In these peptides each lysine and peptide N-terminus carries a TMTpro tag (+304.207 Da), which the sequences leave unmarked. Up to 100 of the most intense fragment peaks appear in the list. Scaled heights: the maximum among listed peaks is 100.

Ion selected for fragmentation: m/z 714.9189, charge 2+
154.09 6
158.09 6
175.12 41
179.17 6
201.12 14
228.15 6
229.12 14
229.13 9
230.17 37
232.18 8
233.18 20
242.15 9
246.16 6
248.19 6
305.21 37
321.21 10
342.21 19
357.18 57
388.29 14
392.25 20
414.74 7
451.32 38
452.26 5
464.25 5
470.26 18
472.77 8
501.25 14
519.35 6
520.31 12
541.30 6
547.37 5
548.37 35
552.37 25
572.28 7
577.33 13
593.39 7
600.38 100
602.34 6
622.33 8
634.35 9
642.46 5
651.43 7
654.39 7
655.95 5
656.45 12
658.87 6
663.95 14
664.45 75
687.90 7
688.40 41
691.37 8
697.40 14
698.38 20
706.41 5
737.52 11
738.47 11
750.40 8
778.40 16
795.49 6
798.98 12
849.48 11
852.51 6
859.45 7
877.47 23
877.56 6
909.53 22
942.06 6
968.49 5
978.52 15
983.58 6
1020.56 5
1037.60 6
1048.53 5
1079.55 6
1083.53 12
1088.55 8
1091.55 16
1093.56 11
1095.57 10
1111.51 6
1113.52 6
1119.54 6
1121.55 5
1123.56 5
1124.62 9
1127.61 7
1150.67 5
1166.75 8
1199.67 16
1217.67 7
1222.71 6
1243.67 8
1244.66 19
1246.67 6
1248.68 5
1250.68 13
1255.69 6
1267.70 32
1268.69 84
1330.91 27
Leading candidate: SQGGGSVTK
Reliability: high
Modified residues: only the fixed ones
Chemical formula: C48[13C]14H107N13[15N]4O20
Calculated monoisotopic mass: 1427.8229 Da
Intensity explained: 21%
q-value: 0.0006
From protein: Prelamin-A/C (Lmna, P48678)
Residues: 409-417
Neutral mass: 1427.823 Da
Residues the ladder does not order: none
Interpreted peaks:
mz,ion
451.32,y1
552.37,y2
651.43,y3
738.47,y4
795.49,y5
852.51,y6
909.53,y7
1037.60,y8
392.25,b1
520.31,b2
577.33,b3
634.35,b4
691.37,b5
778.40,b6
877.47,b7
978.52,b8
1020.56,y8-NH3
859.45,b7-H2O
750.40,a6
849.48,a7
706.41,parent-NH3++
305.21,tag ion

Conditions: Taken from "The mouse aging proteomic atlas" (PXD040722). The sample was obtained from Mus musculus. Sample details: strain: C57BL/6J; genotype: wild type; mixed in run: ages 6, 15, 24 and 30 months. Cleavage enzyme: trypsin. Data acquired on Orbitrap Fusion Lumos.